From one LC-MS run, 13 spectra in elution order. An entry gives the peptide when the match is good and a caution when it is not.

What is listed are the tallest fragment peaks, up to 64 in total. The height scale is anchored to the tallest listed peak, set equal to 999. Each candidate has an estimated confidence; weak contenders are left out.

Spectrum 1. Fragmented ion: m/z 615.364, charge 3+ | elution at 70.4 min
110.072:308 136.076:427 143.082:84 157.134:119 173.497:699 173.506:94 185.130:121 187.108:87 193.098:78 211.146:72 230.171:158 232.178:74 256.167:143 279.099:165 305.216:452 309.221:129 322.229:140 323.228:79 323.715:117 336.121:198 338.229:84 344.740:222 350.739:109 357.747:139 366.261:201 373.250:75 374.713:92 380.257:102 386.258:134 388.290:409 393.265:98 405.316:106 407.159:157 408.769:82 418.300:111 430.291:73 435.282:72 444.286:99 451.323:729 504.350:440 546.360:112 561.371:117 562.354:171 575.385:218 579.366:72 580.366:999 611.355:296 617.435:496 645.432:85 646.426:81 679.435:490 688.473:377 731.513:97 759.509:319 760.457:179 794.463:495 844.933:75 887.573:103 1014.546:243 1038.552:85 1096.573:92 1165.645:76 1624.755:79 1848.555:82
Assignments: 451.323 -> y1 | 580.366 -> y2 | 679.435 -> y3 | 794.463 -> y4 | 1014.546 -> y6 | 504.350 -> b2 | 617.435 -> b3 | 309.221 -> b3²⁺ | 688.473 -> b4 | 344.740 -> b4²⁺ | 759.509 -> b5 | 380.257 -> b5²⁺ | 887.573 -> b7 | 444.286 -> b7²⁺ | 562.354 -> y2-H2O | 435.282 -> b7-H2O²⁺ | 405.316 -> a1 | 731.513 -> a5 | 143.082 -> internal AA | 157.134 -> internal AL-CO | 185.130 -> internal AL | 256.167 -> internal ALA | 279.099 -> internal YD | 336.121 -> internal GYD | 407.159 -> internal AGYD | 136.076 -> imm(Y) | 305.216 -> whole tag
Top candidate: K(+304.21)ALAAAGYDVEK(+304.21)
Conf.: probable
Alternatives: -

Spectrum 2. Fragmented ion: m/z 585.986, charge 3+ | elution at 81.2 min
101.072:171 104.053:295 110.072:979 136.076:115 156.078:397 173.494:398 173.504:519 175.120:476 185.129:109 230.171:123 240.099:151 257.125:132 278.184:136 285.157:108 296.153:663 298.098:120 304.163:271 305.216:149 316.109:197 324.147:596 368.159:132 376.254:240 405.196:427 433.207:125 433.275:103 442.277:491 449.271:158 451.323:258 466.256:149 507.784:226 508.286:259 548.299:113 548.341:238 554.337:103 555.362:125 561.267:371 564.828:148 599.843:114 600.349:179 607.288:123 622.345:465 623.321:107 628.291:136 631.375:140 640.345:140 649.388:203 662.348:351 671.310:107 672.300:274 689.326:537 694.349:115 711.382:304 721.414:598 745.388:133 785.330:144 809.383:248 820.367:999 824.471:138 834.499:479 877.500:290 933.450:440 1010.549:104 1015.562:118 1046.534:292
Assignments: 175.120 -> y1 | 466.256 -> y4 | 622.345 -> y6 | 721.414 -> y7 | 834.499 -> y8 | 376.254 -> b1 | 433.275 -> b2 | 548.299 -> b3 | 662.348 -> b4 | 809.383 -> b5 | 745.388 -> b5-CH4SO | 104.053 -> imm(M) | 110.072 -> imm(H) | 305.216 -> whole tag
Top candidate: (+304.21)-AGN(+0.98)NM(+15.99)LLVGVHGPR
Conf.: likely
Alternatives: (+304.21)-AGNN(+0.98)M(+15.99)LLVGVHGPR - unlikely

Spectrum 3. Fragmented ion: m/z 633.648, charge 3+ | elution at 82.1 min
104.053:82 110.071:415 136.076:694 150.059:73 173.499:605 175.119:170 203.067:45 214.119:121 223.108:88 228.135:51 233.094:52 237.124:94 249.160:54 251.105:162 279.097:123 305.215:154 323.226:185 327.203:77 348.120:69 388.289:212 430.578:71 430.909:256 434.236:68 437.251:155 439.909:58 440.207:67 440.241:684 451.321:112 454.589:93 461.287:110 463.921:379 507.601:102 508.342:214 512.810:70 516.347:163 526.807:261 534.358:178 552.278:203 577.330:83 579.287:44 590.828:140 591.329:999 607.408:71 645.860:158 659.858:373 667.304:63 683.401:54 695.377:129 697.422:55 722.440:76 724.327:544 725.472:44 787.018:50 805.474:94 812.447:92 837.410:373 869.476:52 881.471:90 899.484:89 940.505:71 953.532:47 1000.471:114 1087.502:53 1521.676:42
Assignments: 175.119 -> y1 | 437.251 -> y3 | 552.278 -> y4 | 667.304 -> y5 | 724.327 -> y6 | 837.410 -> y7 | 1000.471 -> y8 | 1087.502 -> y9 | 534.358 -> b2 | 697.422 -> b3 | 812.447 -> b4 | 899.484 -> b5 | 516.347 -> b2-H2O | 881.471 -> b5-H2O | 136.076 -> imm(Y) | 305.215 -> whole tag
Top candidate: K(+304.21)TYDSYLGDDYVR
Conf.: probable
Alternatives: -

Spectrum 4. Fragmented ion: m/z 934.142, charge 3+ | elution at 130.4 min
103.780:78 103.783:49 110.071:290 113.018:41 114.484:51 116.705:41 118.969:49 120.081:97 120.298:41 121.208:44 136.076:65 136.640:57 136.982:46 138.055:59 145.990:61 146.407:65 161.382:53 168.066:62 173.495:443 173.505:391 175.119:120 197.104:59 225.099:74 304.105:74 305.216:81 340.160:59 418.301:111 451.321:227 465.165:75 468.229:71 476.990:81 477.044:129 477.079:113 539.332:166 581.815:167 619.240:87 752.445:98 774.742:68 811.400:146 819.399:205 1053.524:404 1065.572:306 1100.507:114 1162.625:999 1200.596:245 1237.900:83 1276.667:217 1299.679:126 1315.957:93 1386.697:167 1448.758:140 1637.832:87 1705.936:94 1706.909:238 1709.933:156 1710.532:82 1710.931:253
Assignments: 175.119 -> y1 | 539.332 -> y5 | 752.445 -> y8 | 1065.572 -> y11 | 1162.625 -> y12 | 581.815 -> y12²⁺ | 1276.667 -> y13 | 811.400 -> b6 | 1053.524 -> b8 | 1200.596 -> b9 | 1386.697 -> b11 | 819.399 -> b13²⁺ | 197.104 -> internal SH-CO | 225.099 -> internal SH | 110.071 -> imm(H) | 120.081 -> imm(F) | 305.216 -> whole tag
Top candidate: (+304.21)-GSMSSGLEFVSHNPPSEAAAPPVAR isolated at M+1
Conf.: probable
Alternatives: -

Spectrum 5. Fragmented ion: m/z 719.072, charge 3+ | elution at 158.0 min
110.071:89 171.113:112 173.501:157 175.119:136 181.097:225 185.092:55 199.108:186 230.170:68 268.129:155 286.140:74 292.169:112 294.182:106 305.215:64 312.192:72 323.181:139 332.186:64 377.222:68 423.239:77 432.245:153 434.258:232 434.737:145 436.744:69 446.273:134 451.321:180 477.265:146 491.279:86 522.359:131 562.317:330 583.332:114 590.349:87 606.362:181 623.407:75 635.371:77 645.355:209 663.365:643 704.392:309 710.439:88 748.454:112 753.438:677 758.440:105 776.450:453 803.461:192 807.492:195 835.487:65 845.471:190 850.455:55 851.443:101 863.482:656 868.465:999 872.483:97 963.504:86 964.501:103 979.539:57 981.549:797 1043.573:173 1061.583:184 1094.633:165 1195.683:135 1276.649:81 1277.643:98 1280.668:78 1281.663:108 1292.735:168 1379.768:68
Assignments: 175.119 -> y1 | 446.273 -> y4 | 583.332 -> y5 | 292.169 -> y5²⁺ | 753.438 -> y7 | 377.222 -> y7²⁺ | 868.465 -> y8 | 434.737 -> y8²⁺ | 981.549 -> y9 | 491.279 -> y9²⁺ | 1094.633 -> y10 | 1195.683 -> y11 | 1292.735 -> y12 | 1379.768 -> y13 | 434.258 -> b1 | 562.317 -> b2 | 663.365 -> b3 | 776.450 -> b4 | 863.482 -> b5 | 1061.583 -> b7 | 850.455 -> y8-H2O | 851.443 -> y8-NH3 | 645.355 -> b3-H2O | 758.440 -> b4-H2O | 845.471 -> b5-H2O | 1043.573 -> b7-H2O | 635.371 -> a3 | 748.454 -> a4 | 835.487 -> a5 | 171.113 -> internal GL | 181.097 -> internal PT-H2O | 185.092 -> internal SP | 199.108 -> internal PT | 268.129 -> internal SPT-H2O | 286.140 -> internal SPT | 294.182 -> internal PTI-H2O | 312.192 -> internal PTI | 110.071 -> imm(H) | 305.215 -> whole tag
Top candidate: (+304.21)-EQTLSPTIIN(+0.98)GLHSIAR
Conf.: confident
Alternatives: -

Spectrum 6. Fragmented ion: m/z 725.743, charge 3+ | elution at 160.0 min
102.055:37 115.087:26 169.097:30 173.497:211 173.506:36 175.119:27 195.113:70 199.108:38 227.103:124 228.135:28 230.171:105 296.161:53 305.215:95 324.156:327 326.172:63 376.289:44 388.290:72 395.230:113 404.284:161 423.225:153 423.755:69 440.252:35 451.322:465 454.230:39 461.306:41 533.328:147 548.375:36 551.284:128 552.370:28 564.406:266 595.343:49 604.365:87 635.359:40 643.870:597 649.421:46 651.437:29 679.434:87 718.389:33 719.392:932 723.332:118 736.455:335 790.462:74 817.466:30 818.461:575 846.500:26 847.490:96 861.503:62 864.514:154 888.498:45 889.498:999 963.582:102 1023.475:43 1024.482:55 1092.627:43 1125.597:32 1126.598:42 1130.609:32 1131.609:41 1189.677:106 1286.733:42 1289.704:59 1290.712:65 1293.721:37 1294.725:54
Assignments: 451.322 -> y1 | 564.406 -> y2 | 679.434 -> y3 | 736.455 -> y4 | 864.514 -> y5 | 963.582 -> y6 | 1092.627 -> y7 | 1189.677 -> y8 | 595.343 -> y8²⁺ | 1286.733 -> y9 | 643.870 -> y9²⁺ | 404.284 -> b1 | 533.328 -> b2 | 604.365 -> b3 | 719.392 -> b4 | 818.461 -> b5 | 889.498 -> b6 | 846.500 -> y5-H2O | 847.490 -> y5-NH3 | 423.755 -> y5-H2O²⁺ | 635.359 -> y9-NH3²⁺ | 376.289 -> a1 | 790.462 -> a5 | 861.503 -> a6 | 169.097 -> internal AP | 195.113 -> internal PP | 199.108 -> internal PQ(+0.98)-CO | 227.103 -> internal PQ(+0.98) | 228.135 -> internal VQ | 324.156 -> internal PPQ(+0.98) | 326.172 -> internal PQ(+0.98)V | 423.225 -> internal PPQ(+0.98)V | 454.230 -> internal PQ(+0.98)VQ | 551.284 -> internal PPQ(+0.98)VQ | 102.055 -> imm(E) | 305.215 -> whole tag
Top candidate: (+304.21)-VEADVAPPQ(+0.98)VQGDLK(+304.21)
Conf.: confident
Alternatives: -

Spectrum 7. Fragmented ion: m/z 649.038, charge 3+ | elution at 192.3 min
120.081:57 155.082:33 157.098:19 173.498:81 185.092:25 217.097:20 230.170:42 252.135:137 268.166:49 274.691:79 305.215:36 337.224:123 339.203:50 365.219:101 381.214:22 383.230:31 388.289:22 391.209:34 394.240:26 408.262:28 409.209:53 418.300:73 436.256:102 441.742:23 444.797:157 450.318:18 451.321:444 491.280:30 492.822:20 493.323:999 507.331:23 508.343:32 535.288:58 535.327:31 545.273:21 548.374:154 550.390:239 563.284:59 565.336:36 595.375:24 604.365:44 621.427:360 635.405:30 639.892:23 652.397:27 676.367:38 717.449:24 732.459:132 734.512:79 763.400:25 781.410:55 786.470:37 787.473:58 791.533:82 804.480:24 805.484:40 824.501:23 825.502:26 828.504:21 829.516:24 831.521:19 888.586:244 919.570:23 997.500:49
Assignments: 451.321 -> y1 | 548.374 -> y2 | 274.691 -> y2²⁺ | 635.405 -> y3 | 732.459 -> y4 | 831.521 -> y5 | 418.300 -> b1 | 565.336 -> b2 | 781.410 -> b4 | 763.400 -> b4-H2O | 997.500 -> b6-H2O | 381.214 -> internal VPSP | 383.230 -> internal SVVP | 120.081 -> imm(F) | 305.215 -> whole tag
Top candidate: (+304.21)-IM(+15.99)N(+0.98)TFSVVPSPK(+304.21)
Conf.: probable
Alternatives: -

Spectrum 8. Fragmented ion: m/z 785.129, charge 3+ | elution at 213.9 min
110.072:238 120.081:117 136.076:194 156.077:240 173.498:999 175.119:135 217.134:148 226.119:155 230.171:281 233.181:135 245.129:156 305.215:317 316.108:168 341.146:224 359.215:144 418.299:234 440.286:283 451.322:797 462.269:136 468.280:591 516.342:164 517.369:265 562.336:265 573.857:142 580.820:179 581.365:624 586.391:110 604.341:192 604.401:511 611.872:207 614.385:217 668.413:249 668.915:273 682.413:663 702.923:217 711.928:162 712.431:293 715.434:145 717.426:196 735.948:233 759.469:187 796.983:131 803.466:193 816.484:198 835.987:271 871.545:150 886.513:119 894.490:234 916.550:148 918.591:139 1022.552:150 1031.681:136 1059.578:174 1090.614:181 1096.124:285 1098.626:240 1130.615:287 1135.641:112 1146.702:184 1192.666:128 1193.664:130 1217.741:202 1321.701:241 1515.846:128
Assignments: 451.322 -> y1 | 835.987 -> y12²⁺ | 886.513 -> y13²⁺ | 468.280 -> b1 | 581.365 -> b2 | 682.413 -> b3 | 440.286 -> a1 | 120.081 -> imm(F) | 136.076 -> imm(Y) | 305.215 -> whole tag
Top candidate: (+304.21)-YLTVAAIFRGRMSMK(+304.21) isolated at M+1
Conf.: unlikely
Alternatives: -

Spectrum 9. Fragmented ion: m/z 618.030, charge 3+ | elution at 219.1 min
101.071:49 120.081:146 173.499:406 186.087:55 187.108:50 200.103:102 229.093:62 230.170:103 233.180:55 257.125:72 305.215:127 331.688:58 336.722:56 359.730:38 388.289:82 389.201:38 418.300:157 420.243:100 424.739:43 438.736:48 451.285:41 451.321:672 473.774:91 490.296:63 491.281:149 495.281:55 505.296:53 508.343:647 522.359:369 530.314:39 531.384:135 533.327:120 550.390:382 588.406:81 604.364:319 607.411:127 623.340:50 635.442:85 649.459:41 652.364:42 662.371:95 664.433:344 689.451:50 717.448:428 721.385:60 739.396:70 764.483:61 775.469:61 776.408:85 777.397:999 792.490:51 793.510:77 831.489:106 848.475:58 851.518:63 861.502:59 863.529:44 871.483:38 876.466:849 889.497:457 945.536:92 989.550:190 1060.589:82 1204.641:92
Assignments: 451.321 -> y1 | 508.343 -> y2 | 607.411 -> y3 | 664.433 -> y4 | 792.490 -> y5 | 863.529 -> y6 | 420.243 -> b1 | 533.327 -> b2 | 662.371 -> b3 | 777.397 -> b4 | 876.466 -> b5 | 989.550 -> b6 | 1060.589 -> b7 | 775.469 -> y5-NH3 | 848.475 -> a5 | 186.087 -> internal QG | 200.103 -> internal AQ | 257.125 -> internal AQG | 101.071 -> imm(Q) | 305.215 -> whole tag
Top candidate: (+304.21)-N(+0.98)IEDVIAQGVGK(+304.21)
Conf.: confident
Alternatives: -

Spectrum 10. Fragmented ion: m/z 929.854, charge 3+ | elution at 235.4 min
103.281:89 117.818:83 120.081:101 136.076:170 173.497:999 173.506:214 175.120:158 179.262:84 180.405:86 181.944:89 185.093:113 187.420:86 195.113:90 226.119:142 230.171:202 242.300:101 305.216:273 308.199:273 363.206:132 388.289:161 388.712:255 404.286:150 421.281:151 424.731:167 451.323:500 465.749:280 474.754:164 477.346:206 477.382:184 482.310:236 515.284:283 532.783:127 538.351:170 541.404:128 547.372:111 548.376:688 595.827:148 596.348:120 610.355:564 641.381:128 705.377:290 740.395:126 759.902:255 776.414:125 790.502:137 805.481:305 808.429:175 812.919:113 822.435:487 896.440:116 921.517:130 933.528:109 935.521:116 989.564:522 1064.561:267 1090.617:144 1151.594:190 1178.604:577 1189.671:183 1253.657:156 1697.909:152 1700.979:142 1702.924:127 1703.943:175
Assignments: 451.323 -> y1 | 548.376 -> y2 | 805.481 -> y4 | 989.564 -> y6 | 1090.617 -> y7 | 1189.671 -> y8 | 610.355 -> b3 | 822.435 -> b5 | 935.521 -> b6 | 1064.561 -> b7 | 1178.604 -> b8 | 308.199 -> internal PPL | 421.281 -> internal PPLI | 136.076 -> imm(Y) | 305.216 -> whole tag
Top candidate: (+304.21)-AAYPDLENPPLIVTPSQQ(+0.98)PK(+304.21)
Conf.: possible
Alternatives: (+304.21)-AAYPDLENPPLIVTPSQ(+0.98)QPK(+304.21) - possible

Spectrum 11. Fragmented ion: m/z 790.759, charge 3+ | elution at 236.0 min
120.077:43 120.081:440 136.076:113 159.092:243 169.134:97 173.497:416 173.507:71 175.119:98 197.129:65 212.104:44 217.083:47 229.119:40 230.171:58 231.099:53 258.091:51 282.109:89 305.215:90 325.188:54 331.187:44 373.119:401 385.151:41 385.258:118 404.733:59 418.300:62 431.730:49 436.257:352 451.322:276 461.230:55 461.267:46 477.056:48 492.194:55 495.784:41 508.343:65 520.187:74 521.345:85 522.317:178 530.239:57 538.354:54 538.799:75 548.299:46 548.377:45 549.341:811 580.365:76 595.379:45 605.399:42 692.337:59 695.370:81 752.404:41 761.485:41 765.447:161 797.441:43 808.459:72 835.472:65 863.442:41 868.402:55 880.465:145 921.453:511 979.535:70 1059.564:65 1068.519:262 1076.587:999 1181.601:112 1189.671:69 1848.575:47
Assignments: 175.119 -> y1 | 385.258 -> y3 | 522.317 -> y4 | 752.404 -> y6 | 880.465 -> y7 | 979.535 -> y8 | 1076.587 -> y9 | 538.799 -> y9²⁺ | 1189.671 -> y10 | 436.257 -> b1 | 549.341 -> b2 | 921.453 -> b5 | 1068.519 -> b6 | 1181.601 -> b7 | 863.442 -> y7-NH3 | 431.730 -> y7-H2O²⁺ | 1059.564 -> y9-NH3 | 521.345 -> a2 | 169.134 -> internal PV-CO | 197.129 -> internal PV | 231.099 -> internal TQ(+0.98) | 258.091 -> internal PC(+57.02) | 325.188 -> internal PVQ | 373.119 -> internal PC(+57.02)D | 520.187 -> internal PC(+57.02)DF | 692.337 -> internal PVQTQ(+0.98)H | 120.081 -> imm(F) | 305.215 -> whole tag
Top candidate: (+304.21)-MIPC(+57.02)DFLIPVQTQ(+0.98)HPIR
Conf.: probable
Alternatives: -

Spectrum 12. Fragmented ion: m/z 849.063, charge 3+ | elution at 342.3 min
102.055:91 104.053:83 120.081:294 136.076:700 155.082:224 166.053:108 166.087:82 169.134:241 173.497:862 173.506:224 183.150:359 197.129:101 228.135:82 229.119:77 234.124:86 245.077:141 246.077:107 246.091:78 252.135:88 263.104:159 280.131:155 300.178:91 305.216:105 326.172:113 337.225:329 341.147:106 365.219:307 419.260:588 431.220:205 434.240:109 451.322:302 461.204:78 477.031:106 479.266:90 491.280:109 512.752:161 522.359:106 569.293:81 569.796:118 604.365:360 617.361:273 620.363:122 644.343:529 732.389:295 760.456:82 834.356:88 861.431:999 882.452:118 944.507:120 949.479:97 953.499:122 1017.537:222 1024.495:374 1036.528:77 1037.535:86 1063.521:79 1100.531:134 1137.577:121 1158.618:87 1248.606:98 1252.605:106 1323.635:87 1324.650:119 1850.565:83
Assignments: nothing assigned
Top candidate: unassigned

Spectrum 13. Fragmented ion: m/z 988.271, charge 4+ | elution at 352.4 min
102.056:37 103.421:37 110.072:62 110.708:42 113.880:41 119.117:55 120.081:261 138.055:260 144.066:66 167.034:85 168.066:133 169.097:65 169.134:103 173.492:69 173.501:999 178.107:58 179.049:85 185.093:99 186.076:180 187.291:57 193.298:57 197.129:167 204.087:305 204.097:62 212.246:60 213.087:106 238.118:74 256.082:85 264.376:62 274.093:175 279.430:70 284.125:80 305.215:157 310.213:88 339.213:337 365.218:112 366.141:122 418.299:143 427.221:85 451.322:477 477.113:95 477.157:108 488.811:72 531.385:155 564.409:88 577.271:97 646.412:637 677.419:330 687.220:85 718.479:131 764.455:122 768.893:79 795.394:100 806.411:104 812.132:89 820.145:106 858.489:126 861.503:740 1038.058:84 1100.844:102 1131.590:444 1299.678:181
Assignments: 451.322 -> y1 | 677.419 -> y3 | 339.213 -> y3²⁺ | 764.455 -> y4 | 861.503 -> y5 | 418.299 -> b1 | 531.385 -> b2 | 646.412 -> b3 | 858.489 -> b5 | 1131.590 -> b8 | 1299.678 -> b10 | 169.097 -> internal PA | 169.134 -> internal PV-CO | 185.093 -> internal SP | 197.129 -> internal PV | 213.087 -> internal DP | 284.125 -> internal GEP | 310.213 -> internal PVL | 365.218 -> internal PAPV | 427.221 -> internal PTDL | 102.056 -> imm(E) | 120.081 -> imm(F) | 305.215 -> whole tag
Top candidate: (+304.21)-ILDPN(+0.98)SGEPAPVLSSPTPTDLSTFLSFPSPEK(+304.21)
Conf.: probable
Alternatives: -

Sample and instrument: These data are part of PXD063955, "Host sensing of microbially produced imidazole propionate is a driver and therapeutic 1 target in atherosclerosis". The sample comes from Mus musculus. The peptides result from digestion with trypsin. Instrument and fragmentation method: Orbitrap Fusion, HCD.